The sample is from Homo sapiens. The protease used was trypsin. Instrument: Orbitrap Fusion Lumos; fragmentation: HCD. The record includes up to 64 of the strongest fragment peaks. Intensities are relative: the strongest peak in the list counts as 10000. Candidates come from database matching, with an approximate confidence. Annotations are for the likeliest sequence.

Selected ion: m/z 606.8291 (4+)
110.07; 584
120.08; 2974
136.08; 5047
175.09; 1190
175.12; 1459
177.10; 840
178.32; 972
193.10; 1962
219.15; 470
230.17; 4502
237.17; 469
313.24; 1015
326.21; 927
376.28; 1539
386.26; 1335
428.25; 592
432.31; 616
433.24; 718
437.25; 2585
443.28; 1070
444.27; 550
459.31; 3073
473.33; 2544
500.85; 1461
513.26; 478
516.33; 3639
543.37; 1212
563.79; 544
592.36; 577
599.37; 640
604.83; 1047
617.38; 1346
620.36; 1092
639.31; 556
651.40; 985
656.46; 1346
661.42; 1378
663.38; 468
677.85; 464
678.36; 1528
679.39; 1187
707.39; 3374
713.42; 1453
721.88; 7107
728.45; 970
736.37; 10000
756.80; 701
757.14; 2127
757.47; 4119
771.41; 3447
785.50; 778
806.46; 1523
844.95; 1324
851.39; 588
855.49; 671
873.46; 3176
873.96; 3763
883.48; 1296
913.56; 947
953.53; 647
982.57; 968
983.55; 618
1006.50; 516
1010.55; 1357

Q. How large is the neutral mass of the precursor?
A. Using (m/z − 1.00728) × 4, the mass is 2423.287 Da.

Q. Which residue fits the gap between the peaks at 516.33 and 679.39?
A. That is a gap of 163.06, so it matches tyrosine (Y) (residue mass 163.06).

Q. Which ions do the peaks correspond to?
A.
736.37 → y6
721.88 → y10++
136.08 → Imm-Y
230.17 → whole tag
873.96 → y13++ isotope
516.33 → b3
771.41 → y11++
707.39 → SFK(tmt)D internal
873.46 → y13++
459.31 → b2
120.08 → Imm-F
437.25 → y3
678.36 → y9++
175.12 → y1
844.95 → y12++
883.48 → b6
679.39 → b4
620.36 → FK(tmt)D internal
604.83 → y8++
651.40 → a4
433.24 → b6-H2O++
855.49 → a6
851.39 → y7
592.36 → SFK(tmt) internal
639.31 → y5

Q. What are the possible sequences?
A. TK(tmt)GYGFVSFK(tmt)DPSDYVR - secure, 99%

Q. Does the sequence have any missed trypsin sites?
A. The number of missed sites is 2: after K2 and K10.

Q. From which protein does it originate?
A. RNA-binding protein 42 (RBM42, Q9BTD8), residues 421 to 437.

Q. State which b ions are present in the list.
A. b2, b3, b4 and b6.